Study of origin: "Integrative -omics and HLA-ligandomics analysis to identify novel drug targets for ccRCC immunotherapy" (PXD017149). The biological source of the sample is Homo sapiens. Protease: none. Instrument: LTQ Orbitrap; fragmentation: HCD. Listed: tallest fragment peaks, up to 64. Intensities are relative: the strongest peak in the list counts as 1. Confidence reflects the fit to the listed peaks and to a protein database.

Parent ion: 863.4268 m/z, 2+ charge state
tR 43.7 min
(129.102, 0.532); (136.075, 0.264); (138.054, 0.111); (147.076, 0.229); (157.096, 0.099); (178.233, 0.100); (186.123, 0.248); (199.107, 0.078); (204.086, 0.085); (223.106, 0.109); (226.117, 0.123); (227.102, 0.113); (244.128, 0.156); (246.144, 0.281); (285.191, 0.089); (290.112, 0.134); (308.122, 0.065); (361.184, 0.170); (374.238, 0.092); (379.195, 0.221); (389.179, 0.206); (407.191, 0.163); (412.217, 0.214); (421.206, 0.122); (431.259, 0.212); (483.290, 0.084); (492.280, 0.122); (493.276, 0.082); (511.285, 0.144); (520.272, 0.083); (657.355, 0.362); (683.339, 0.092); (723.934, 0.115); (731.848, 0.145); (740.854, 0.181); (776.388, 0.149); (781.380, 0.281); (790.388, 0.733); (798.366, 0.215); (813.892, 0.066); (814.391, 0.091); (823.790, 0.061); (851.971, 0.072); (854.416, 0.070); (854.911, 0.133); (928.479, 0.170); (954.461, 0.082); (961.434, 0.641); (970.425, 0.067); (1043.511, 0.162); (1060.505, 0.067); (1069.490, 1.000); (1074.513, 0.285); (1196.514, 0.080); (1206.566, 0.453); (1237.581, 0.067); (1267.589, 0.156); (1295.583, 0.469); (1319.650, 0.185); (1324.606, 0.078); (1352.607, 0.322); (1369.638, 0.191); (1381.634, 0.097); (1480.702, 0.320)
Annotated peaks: y1 (147.076), y2 (246.144), y3 (374.238), y4 (431.259), y6 (657.355), y8 (928.479), y9 (1043.511), y10 (1206.566), y11 (1319.650), y14^2+ (813.892), b2 (157.096), b3 (244.128), b4 (407.191), b5 (520.272), b6 (683.339), b7 (798.366), b8 (954.461), b9 (1069.490), b11 (1295.583), b12 (1352.607), b13 (1480.702), b13^2+ (740.854), b14^2+ (790.388), b3-H2O (226.117), b4-H2O (389.179), b13-H2O^2+ (731.848), b14-H2O^2+ (781.380), a2 (129.102), a4 (379.195), a5 (492.280), a11 (1267.589), a12 (1324.606), prec-H2O^2+ (854.416), prec-NH3^2+ (854.911), internal GK (186.123), internal PE-CO (199.107), internal PE (227.102), internal GKV (285.191), internal GSY-H2O (290.112), internal GSY (308.122), internal PEGK (412.217), internal GSYI (421.206), internal PEGKV (511.285), imm(Y) (136.075), y14^2+ M+1 (814.391)
Leading candidate: VGSYIYDRDPEGKVQ (confidence 0.99)
Elemental formula: C76H116N20O26; Theoretical neutral mass: 1724.8370 Da; Precursor mass error: +1.2 ppm; Explained intensity: 79%; Backbone bonds with an ion: 13 of 14; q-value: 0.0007; Organism: Homo sapiens; Neutral mass: 1724.839 Da